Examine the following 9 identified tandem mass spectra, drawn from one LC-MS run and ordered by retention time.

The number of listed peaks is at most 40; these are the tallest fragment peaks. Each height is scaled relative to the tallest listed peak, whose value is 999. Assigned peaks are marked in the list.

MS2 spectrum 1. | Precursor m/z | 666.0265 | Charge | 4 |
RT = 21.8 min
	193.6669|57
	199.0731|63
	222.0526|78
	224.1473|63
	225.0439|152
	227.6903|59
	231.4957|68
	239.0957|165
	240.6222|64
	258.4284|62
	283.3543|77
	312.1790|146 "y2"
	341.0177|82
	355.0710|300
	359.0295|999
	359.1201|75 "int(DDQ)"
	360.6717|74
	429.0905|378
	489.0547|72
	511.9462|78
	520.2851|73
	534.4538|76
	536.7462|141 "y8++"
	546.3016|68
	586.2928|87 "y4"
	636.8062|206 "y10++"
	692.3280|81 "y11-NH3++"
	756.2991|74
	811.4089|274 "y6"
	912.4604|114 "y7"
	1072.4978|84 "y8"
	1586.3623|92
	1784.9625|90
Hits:
1) AAEDDQDEEEEQSIC(cam)TPQHHHR (fairly high, 90%)
Modified residues: carbamidomethylation on C15
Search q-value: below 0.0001
Measured neutral mass: 2660.077 Da

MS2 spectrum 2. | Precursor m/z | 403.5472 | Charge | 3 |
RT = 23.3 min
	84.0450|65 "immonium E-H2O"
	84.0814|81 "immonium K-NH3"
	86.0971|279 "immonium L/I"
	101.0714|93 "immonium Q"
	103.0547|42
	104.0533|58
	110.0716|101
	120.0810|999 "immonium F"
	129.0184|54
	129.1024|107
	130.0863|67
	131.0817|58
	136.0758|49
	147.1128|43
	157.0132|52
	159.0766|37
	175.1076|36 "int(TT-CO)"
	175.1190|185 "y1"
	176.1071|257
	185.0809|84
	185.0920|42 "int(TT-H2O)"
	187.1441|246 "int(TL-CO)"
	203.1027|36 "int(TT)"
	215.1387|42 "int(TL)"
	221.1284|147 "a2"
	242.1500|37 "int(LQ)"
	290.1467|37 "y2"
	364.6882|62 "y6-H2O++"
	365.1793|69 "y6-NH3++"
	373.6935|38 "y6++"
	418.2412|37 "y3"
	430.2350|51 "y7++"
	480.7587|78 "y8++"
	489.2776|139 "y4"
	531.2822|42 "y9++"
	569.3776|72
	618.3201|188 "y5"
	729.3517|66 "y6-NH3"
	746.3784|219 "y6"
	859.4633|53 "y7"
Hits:
1) FTTLQEAKDR (high, 99%)
Modified residues: none
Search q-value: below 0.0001
Measured neutral mass: 1207.620 Da

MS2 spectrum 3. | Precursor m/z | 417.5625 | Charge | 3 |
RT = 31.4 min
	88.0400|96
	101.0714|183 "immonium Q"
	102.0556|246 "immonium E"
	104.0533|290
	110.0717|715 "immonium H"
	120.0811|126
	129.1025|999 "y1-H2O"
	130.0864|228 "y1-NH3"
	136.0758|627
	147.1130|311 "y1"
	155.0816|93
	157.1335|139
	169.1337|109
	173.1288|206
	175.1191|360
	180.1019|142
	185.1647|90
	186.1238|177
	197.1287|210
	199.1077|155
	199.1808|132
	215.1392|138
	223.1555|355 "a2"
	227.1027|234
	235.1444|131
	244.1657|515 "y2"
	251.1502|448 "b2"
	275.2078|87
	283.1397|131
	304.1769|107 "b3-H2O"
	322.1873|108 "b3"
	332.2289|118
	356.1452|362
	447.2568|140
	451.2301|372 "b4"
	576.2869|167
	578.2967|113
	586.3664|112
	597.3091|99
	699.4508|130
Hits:
1) HIAEVSEQIPK (high, 99%)
Modified residues: none
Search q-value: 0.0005
Measured neutral mass: 1249.666 Da

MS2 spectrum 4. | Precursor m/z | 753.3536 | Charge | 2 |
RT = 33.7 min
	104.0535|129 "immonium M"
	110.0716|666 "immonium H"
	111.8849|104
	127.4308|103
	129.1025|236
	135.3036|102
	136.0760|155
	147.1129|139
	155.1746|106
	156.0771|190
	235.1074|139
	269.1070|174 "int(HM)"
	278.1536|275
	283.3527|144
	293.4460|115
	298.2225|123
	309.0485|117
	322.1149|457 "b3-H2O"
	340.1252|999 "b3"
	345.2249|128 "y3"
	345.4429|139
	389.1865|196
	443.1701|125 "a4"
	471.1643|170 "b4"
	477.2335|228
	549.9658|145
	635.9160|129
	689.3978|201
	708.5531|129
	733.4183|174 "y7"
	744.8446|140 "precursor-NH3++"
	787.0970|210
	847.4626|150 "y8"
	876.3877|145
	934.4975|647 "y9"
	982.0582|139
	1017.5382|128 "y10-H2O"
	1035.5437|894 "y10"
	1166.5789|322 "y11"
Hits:
1) SDHMTSNSTSLLGR (fairly high, 90%)
Modified residues: none
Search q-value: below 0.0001
Measured neutral mass: 1504.693 Da

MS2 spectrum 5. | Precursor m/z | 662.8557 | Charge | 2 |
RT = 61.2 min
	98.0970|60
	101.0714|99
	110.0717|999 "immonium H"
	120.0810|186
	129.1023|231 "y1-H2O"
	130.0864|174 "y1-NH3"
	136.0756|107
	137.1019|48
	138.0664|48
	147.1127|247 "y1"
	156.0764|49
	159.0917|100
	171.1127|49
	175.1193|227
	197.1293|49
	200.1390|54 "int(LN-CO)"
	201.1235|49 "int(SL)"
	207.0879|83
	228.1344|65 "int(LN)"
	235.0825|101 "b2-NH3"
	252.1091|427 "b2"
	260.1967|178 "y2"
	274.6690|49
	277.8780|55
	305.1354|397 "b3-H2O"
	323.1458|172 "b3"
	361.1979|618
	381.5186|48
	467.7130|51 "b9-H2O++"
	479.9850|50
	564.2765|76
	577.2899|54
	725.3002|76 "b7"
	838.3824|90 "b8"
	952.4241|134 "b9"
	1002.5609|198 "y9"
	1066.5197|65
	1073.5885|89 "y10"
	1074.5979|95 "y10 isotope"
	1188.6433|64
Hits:
1) HNAPSMSLNILK (high, 99%)
Modified residues: none
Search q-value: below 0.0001
Measured neutral mass: 1323.697 Da

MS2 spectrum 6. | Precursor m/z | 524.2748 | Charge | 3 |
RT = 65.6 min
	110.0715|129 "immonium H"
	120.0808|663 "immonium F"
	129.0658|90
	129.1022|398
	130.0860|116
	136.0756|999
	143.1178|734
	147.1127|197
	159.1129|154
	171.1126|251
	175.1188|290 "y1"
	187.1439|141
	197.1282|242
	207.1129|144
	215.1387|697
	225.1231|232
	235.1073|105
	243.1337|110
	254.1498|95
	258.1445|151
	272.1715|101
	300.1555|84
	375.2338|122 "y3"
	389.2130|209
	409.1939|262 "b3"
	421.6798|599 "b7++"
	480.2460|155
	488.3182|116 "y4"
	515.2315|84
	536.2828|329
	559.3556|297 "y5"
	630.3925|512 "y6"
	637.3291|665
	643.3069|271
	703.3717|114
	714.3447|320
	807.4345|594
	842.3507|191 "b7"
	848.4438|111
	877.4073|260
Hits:
1) RDHFGNDVAAILSR (high, 99%)
Modified residues: none
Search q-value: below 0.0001
Measured neutral mass: 1569.803 Da

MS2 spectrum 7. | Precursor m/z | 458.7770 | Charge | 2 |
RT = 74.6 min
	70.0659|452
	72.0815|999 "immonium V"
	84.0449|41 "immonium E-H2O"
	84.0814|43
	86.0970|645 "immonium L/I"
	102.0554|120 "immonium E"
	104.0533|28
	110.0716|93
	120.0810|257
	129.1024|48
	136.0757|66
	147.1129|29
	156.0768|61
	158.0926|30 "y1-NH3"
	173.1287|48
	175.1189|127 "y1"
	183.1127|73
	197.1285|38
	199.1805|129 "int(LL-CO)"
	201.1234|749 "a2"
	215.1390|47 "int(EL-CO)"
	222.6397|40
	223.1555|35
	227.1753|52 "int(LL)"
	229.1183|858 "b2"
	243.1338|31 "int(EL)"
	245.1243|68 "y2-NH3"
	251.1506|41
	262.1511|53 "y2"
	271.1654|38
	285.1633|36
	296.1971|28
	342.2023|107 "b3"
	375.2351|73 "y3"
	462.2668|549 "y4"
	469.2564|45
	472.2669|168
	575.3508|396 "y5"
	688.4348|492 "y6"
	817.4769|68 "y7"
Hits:
1) VELLSLSR (high, 99%)
Modified residues: none
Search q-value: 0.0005
Measured neutral mass: 915.539 Da

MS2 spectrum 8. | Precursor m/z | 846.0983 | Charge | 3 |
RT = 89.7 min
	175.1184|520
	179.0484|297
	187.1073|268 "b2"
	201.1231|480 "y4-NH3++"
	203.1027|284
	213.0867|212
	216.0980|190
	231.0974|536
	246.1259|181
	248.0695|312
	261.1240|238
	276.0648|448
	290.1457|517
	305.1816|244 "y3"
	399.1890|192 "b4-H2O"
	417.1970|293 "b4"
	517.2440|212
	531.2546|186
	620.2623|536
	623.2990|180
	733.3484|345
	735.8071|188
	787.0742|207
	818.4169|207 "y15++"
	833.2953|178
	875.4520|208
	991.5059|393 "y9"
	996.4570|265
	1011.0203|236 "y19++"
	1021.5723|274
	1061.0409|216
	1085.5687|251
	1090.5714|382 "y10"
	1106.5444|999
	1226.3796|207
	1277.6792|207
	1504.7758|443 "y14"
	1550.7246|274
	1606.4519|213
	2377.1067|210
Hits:
1) VSTEVAVTNMDLSVVDKDQSIGTK (fairly high, 90%)
Modified residues: none
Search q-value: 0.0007
Measured neutral mass: 2535.273 Da

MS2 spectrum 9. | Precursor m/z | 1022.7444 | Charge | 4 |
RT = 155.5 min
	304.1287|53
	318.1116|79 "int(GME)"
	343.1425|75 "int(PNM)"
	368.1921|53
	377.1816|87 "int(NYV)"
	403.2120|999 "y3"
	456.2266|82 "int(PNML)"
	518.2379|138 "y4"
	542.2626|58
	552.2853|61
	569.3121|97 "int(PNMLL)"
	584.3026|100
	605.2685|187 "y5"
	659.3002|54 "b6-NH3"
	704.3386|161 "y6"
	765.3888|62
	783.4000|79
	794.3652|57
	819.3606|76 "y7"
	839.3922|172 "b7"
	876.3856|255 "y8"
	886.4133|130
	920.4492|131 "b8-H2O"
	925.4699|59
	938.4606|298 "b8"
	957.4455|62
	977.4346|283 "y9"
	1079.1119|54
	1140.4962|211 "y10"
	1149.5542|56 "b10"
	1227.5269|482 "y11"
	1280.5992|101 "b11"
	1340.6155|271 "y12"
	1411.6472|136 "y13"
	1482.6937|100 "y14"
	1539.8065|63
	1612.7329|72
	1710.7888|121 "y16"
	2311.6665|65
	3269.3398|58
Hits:
1) VFDSLNYVPNMLLGMEAAGAAGGVVEAAISYTGDVSDPMR (fairly high, 90%)
Modified residues: none
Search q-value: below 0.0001
Measured neutral mass: 4086.948 Da

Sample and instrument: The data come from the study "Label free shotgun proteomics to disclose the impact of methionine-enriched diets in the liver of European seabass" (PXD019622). The sample was prepared from Dicentrarchus labrax. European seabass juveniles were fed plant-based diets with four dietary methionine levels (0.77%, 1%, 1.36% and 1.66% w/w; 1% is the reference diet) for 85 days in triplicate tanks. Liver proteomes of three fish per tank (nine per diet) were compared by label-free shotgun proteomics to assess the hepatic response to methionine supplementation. Conditions of this sample: material: liver; time: 85 days of feeding. The digestion used trypsin. Mass spectrometer used: Q Exactive.